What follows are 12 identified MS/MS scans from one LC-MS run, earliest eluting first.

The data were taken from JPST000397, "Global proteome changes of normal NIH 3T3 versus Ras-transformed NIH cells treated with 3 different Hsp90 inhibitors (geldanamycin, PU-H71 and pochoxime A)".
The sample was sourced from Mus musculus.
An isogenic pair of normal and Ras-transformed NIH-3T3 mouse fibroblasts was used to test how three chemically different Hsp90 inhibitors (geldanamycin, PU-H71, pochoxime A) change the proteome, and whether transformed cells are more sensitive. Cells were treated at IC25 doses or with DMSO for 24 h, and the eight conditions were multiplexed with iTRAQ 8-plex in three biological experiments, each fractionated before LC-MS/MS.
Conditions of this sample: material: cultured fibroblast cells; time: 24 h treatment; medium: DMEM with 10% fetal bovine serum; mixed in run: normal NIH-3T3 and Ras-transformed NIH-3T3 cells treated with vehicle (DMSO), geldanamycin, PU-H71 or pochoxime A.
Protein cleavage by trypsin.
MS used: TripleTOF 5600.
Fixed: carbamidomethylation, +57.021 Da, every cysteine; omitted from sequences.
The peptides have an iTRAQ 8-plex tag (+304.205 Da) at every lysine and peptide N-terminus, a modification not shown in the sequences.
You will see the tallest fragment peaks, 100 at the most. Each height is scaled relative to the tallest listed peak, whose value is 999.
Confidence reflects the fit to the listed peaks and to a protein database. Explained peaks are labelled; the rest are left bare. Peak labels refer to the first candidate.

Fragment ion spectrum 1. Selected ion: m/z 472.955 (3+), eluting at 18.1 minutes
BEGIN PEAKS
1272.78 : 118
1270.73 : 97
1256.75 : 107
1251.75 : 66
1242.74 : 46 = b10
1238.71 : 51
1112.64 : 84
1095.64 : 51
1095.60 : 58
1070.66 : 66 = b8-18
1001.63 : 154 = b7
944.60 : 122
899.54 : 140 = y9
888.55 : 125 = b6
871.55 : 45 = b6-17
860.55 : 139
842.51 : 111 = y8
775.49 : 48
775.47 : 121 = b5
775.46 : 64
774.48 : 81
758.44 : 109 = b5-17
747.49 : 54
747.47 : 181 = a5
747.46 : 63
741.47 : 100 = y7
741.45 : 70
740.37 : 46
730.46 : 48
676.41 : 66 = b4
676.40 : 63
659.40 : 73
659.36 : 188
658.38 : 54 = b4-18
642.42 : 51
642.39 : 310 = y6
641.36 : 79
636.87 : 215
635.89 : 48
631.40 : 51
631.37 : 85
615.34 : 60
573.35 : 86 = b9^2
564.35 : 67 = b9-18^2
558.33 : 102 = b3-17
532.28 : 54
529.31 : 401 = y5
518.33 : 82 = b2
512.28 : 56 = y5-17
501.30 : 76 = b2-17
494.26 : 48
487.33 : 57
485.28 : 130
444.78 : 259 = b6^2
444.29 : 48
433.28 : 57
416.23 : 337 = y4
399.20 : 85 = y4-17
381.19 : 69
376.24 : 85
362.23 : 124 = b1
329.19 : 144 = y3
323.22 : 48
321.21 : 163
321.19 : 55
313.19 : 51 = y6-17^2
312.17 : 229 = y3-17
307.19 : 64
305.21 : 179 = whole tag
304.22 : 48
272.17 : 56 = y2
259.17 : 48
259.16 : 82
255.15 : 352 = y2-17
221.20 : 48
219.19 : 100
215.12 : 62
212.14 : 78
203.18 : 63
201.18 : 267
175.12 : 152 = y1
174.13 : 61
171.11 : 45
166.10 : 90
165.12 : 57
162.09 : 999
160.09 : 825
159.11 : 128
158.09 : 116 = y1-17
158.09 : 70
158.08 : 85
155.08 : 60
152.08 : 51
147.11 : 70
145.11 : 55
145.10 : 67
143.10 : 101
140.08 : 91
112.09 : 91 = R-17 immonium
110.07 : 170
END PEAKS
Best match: GRGTVLLSGPR [0.99]
Bonds covered: 10 of 10 | Observed mass: 1415.843 Da | Order taken from the database: none

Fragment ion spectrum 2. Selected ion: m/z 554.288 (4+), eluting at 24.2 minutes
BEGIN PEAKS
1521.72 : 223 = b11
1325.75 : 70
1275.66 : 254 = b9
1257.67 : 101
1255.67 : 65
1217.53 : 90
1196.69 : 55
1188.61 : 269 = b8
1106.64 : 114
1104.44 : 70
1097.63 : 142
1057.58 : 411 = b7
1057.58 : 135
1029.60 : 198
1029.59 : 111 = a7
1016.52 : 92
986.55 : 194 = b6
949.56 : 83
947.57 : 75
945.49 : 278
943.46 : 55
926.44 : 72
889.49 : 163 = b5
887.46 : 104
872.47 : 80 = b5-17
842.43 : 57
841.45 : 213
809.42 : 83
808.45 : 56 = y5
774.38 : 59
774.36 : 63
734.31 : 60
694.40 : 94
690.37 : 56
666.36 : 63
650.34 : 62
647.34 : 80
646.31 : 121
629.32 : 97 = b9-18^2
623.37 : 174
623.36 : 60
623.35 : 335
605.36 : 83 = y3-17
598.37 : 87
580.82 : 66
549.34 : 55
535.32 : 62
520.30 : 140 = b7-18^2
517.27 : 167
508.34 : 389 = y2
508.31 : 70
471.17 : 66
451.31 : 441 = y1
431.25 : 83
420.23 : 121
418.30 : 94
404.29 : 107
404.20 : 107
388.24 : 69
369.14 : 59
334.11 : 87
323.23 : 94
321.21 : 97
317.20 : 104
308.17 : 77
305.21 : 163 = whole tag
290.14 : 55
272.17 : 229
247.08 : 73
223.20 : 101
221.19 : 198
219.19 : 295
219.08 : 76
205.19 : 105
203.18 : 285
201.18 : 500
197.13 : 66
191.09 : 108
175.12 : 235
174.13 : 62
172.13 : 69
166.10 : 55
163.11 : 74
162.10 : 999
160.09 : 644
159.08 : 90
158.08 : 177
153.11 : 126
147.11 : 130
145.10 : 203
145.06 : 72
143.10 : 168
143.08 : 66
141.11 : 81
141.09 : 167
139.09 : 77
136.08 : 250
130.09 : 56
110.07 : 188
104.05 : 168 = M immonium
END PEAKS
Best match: LGREEPAMSMDANGK [0.99]
Bonds covered: 9 of 14 | Observed mass: 2213.123 Da | Order taken from the database: L1-E5, A12-N13

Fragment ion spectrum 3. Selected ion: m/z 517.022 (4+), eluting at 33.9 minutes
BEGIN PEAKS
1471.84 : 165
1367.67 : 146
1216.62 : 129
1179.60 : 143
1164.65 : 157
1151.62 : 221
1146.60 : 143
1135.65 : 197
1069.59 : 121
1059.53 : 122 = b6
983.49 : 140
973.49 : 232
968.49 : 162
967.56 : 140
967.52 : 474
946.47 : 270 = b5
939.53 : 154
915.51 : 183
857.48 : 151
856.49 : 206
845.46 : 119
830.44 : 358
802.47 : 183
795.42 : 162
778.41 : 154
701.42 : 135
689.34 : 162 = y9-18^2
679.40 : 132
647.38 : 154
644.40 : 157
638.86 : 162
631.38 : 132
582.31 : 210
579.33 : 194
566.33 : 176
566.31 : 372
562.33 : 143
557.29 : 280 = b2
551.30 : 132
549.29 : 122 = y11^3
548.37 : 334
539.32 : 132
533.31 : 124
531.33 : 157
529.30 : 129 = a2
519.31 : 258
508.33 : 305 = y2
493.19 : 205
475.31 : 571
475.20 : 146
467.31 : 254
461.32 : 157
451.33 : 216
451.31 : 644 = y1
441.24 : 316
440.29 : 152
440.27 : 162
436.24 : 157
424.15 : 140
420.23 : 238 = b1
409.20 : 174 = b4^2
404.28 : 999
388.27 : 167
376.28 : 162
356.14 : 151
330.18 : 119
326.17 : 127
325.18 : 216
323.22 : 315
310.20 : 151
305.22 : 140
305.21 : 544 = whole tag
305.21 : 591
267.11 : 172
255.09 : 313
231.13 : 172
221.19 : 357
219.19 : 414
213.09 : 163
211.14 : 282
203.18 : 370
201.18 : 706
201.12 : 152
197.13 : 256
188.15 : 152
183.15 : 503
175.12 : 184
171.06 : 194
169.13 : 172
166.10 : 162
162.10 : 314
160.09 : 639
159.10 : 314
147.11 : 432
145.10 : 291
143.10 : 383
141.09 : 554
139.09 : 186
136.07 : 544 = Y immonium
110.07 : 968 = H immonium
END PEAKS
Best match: DHIM[Oxidation]EIFSTYGK [0.90]
Bonds covered: 7 of 11 | Observed mass: 2064.059 Da | Order taken from the database: I3-M4, F7-Y10

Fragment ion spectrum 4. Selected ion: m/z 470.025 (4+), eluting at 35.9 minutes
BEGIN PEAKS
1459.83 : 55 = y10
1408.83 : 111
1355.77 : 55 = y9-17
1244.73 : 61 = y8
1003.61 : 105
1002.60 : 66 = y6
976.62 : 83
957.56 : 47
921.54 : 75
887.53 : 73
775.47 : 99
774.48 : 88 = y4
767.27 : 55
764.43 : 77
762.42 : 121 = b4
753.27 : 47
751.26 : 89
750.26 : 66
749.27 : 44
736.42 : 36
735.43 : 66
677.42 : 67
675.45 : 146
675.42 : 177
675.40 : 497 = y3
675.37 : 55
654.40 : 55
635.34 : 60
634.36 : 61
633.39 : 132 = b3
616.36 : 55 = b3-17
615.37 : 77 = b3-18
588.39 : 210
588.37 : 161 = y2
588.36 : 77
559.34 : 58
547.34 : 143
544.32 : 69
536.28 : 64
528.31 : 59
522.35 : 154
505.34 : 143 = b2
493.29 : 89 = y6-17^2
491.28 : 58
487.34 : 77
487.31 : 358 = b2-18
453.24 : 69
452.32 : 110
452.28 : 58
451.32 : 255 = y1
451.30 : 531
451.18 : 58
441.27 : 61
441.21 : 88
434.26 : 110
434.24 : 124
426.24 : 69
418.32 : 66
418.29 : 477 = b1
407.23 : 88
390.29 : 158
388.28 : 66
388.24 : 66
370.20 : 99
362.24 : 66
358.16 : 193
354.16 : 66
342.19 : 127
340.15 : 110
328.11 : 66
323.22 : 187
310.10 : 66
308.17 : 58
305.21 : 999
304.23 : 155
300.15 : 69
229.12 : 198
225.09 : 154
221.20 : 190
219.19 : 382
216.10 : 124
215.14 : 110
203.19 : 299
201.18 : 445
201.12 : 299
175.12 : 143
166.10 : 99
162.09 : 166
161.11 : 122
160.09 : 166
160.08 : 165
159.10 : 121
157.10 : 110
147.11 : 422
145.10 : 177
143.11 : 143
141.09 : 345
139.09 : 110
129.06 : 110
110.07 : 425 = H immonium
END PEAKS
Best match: LSQELDLVSHK [0.99]
Bonds covered: 9 of 10 | Observed mass: 1876.071 Da | Order taken from the database: D6-L7

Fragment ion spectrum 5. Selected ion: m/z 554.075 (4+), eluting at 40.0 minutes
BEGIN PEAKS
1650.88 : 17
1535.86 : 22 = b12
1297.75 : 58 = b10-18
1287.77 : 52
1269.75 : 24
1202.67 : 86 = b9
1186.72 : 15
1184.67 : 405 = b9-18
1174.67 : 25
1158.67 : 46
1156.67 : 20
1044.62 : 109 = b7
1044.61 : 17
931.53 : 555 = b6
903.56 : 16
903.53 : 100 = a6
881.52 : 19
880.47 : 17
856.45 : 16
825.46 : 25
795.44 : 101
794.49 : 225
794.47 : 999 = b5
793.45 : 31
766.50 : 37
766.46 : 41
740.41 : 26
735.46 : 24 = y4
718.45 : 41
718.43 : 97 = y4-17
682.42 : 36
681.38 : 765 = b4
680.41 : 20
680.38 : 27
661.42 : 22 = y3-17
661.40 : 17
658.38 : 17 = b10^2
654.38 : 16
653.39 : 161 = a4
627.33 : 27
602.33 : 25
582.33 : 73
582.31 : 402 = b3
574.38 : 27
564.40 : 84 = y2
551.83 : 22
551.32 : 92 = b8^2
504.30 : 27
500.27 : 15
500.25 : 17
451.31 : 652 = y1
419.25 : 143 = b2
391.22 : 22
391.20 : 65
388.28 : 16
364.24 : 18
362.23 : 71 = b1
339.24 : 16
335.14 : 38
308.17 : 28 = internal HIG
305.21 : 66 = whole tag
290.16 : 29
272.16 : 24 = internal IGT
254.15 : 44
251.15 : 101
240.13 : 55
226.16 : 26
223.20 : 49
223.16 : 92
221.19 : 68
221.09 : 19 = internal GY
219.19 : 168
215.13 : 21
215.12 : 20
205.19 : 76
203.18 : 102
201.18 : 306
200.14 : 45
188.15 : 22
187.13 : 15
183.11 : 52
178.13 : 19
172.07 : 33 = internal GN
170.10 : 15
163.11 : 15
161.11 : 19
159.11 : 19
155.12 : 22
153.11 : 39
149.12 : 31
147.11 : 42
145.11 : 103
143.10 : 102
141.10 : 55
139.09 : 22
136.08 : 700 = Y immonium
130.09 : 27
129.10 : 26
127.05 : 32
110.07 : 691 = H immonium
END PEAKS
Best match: GGYVLHIGTIYGNLK [0.99]
Bonds covered: 14 of 14 | Observed mass: 2212.271 Da | Order taken from the database: none

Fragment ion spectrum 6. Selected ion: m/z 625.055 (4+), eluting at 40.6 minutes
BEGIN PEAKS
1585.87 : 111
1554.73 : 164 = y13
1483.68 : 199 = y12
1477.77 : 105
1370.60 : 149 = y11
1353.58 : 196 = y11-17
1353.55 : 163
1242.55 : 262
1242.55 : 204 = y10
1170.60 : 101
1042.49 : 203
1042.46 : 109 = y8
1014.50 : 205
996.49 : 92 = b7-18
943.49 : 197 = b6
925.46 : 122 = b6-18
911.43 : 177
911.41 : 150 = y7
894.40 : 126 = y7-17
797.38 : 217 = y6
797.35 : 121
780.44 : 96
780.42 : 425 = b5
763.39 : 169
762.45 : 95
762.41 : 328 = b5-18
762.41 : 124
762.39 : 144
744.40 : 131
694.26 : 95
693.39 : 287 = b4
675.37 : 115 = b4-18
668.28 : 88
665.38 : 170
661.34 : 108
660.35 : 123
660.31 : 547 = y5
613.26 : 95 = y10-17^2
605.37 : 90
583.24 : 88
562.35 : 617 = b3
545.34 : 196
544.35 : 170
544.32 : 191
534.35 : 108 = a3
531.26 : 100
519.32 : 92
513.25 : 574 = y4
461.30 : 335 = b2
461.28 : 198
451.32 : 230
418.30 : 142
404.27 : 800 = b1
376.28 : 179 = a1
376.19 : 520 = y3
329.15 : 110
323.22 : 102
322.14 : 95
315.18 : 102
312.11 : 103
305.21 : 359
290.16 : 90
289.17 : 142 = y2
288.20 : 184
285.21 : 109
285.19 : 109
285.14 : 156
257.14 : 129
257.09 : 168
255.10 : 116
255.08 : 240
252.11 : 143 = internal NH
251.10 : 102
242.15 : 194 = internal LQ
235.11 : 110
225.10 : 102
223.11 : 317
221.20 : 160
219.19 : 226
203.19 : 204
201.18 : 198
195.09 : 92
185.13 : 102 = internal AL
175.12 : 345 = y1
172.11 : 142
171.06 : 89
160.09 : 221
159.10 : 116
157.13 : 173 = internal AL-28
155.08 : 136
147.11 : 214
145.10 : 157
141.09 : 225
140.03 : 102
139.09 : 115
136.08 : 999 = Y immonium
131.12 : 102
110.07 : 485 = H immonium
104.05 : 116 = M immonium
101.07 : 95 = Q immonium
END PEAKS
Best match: VGTMSYALQAEMNHFHSNR [0.99]
Bonds covered: 17 of 18 | Observed mass: 2496.191 Da | Order taken from the database: A10-E11

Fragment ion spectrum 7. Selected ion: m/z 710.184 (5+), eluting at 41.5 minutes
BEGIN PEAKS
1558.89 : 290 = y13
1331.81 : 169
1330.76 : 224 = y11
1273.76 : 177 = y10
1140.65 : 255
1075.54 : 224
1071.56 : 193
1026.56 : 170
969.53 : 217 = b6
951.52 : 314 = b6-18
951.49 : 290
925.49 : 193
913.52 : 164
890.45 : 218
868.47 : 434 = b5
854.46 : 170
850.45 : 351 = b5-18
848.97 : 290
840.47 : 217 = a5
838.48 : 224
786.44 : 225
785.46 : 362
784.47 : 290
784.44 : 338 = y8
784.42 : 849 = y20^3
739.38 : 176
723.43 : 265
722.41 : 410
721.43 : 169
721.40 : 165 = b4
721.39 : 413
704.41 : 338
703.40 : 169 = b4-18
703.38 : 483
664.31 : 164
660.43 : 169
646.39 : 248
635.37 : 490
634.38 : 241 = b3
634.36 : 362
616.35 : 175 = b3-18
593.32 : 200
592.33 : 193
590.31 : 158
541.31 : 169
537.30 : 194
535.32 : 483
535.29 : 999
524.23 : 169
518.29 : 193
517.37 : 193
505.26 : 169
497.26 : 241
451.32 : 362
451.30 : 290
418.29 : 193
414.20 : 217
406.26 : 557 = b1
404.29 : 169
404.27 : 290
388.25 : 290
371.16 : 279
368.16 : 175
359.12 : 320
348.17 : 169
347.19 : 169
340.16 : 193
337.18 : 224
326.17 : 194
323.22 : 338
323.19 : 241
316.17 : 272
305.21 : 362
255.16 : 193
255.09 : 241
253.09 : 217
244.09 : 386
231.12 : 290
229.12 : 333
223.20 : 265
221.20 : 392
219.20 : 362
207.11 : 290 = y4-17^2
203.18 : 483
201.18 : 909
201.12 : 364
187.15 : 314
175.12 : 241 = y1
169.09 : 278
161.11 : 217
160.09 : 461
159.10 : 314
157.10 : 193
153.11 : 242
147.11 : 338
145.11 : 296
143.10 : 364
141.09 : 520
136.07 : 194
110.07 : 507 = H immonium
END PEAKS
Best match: TEVSFTLNEDLANIHDIGGKPASVSAPR [0.90]
Bonds covered: 11 of 27 | Observed mass: 3545.884 Da | Order taken from the database: E2-V3, L7-N8, E9-H15, D16-I17, G19-K20, P21-P27

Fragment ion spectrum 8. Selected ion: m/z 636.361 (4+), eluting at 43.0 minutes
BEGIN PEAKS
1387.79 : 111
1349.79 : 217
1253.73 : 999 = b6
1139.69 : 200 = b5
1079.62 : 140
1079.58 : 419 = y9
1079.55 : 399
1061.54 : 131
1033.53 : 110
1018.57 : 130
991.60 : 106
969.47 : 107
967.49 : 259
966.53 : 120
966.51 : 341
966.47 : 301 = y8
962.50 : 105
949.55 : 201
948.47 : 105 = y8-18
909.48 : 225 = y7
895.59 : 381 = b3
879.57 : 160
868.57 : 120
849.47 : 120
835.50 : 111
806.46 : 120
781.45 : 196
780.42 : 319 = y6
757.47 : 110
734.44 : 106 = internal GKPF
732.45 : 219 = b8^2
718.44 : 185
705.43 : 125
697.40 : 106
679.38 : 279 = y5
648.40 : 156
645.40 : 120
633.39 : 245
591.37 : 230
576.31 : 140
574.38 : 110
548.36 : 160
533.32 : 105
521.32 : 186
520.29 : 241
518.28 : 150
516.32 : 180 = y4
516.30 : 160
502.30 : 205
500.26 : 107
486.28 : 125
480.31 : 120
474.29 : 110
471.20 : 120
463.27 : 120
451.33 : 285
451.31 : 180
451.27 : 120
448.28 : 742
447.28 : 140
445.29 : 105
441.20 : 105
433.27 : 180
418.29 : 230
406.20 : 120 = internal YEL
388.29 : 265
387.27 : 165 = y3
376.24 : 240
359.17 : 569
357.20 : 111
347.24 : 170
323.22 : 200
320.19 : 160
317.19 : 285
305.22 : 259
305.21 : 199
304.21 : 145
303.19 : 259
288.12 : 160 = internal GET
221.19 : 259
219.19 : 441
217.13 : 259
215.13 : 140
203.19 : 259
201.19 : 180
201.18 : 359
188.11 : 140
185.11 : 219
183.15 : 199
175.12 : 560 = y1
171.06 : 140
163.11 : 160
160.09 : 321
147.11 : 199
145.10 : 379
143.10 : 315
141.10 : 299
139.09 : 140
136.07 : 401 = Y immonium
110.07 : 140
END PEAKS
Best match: TGKPFNPLLGETYELVR [0.99]
Bonds covered: 11 of 16 | Observed mass: 2541.415 Da | Order taken from the database: T1-K3, P4-F5, P7-L8, L15-V16

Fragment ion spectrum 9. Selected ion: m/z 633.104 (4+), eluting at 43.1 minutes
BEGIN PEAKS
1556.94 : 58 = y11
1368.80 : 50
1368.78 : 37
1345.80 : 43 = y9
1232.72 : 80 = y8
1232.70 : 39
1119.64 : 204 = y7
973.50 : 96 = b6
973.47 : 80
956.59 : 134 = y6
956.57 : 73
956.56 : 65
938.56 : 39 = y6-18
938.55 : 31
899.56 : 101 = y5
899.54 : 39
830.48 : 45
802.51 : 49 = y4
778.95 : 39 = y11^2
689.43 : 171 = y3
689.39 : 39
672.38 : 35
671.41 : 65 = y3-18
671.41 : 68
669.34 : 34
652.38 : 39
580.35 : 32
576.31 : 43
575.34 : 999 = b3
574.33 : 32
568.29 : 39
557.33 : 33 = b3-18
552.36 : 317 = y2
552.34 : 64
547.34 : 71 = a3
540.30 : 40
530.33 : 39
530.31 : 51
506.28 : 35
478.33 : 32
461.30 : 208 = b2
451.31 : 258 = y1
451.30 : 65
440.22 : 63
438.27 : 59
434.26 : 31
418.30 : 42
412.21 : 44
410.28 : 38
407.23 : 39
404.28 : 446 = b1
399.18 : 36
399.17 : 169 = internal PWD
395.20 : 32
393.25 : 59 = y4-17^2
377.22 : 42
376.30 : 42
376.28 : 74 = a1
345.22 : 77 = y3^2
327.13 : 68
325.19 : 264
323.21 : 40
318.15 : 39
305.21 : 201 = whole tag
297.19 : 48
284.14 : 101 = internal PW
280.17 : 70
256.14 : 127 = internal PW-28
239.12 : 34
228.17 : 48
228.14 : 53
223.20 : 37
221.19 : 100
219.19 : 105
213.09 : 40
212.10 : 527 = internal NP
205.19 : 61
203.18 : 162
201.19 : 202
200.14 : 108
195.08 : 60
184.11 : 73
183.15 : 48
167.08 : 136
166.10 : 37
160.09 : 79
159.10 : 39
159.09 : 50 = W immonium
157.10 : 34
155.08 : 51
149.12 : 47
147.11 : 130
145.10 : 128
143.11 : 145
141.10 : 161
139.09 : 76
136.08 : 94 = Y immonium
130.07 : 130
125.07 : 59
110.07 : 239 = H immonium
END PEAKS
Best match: VGNPWDPNILYGPLHTK [0.99]
Bonds covered: 13 of 16 | Observed mass: 2528.387 Da | Order taken from the database: P4-D6, P7-N8

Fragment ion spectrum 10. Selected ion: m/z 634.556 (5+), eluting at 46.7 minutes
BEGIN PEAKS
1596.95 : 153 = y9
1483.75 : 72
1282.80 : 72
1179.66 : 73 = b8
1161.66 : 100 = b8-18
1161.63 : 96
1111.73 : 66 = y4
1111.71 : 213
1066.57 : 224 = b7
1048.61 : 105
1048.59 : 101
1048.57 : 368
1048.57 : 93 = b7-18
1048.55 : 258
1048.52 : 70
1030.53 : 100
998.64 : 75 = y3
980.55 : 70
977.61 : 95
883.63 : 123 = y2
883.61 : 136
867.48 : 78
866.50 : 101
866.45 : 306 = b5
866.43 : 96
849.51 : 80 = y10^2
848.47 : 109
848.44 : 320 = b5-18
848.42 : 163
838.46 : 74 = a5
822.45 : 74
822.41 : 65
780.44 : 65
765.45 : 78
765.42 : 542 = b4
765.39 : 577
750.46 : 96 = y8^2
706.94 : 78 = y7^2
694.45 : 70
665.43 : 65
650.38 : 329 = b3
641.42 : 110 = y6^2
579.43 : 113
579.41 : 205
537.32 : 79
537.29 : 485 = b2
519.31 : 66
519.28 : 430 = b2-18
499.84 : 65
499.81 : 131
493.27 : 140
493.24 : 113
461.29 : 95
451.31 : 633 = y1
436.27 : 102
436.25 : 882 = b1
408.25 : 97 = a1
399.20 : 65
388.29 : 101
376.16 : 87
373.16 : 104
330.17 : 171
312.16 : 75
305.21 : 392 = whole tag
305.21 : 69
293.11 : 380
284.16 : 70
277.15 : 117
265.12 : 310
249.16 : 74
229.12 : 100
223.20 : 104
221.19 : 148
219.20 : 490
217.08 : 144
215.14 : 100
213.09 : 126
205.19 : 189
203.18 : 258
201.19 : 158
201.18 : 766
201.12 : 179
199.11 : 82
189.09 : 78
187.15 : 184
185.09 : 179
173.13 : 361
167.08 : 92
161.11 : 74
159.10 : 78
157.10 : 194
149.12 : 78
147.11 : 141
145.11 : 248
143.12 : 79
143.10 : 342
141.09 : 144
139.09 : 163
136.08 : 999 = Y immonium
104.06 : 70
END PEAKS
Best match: MTLDTLSIYETPSMGLLDKK [0.99]
Bonds covered: 16 of 19 | Observed mass: 3167.744 Da | Order taken from the database: L6-S7, Y9-E10, G15-L16

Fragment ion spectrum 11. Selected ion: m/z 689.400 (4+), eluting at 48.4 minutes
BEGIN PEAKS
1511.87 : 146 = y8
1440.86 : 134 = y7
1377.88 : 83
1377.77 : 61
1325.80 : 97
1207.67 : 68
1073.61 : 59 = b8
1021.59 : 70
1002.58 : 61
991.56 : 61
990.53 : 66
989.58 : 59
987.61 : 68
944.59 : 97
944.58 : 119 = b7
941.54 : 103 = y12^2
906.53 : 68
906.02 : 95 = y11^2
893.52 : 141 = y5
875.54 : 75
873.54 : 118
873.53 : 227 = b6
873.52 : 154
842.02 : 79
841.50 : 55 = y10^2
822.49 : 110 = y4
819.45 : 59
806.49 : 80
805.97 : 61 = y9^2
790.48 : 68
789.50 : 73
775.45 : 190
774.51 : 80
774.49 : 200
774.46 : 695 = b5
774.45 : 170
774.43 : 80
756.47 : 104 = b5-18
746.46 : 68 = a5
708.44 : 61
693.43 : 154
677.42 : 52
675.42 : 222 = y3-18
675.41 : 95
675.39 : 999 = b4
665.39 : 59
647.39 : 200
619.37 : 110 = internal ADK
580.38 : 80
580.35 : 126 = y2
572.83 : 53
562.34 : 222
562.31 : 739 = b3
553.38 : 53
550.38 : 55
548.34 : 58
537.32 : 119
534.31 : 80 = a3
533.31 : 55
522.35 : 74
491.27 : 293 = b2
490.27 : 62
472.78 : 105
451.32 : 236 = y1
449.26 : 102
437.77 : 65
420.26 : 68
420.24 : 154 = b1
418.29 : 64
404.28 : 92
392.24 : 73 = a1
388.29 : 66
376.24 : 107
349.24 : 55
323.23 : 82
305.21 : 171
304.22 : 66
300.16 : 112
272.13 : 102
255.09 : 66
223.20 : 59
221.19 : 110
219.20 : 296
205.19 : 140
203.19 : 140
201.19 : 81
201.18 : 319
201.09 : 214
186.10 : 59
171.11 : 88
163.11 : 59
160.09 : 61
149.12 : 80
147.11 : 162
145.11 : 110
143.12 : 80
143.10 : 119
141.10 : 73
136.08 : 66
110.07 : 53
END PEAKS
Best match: DAALVVAEAVADKAELEK [0.99]
Bonds covered: 15 of 17 | Observed mass: 2753.571 Da | Order taken from the database: D12-K13, E15-L16

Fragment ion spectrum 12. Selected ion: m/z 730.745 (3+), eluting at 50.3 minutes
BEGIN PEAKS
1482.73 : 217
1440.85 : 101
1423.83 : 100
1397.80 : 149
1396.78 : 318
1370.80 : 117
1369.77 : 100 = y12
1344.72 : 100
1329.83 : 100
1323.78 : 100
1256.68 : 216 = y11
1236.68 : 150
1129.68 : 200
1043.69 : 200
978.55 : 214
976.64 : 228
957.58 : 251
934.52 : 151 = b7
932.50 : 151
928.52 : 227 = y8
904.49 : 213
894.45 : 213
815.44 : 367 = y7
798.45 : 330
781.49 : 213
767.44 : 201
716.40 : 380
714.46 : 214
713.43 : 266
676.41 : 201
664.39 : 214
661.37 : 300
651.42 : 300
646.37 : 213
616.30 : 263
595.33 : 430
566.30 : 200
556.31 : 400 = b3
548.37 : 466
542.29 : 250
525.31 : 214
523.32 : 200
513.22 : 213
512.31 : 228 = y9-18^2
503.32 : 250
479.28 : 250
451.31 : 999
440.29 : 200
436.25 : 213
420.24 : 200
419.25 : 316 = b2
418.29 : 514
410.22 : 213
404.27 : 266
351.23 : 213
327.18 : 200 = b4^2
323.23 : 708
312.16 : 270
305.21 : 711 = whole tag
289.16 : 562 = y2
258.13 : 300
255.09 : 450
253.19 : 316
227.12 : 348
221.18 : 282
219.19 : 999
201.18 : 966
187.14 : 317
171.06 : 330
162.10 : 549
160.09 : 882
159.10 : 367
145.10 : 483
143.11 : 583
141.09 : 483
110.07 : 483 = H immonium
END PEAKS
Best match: GGHPPAIQSLINLLADNR [0.90]
Bonds covered: 8 of 17 | Observed mass: 2189.213 Da | Order taken from the database: G1-G2, P5-A6, Q8-L10, N12-D16, N17-R18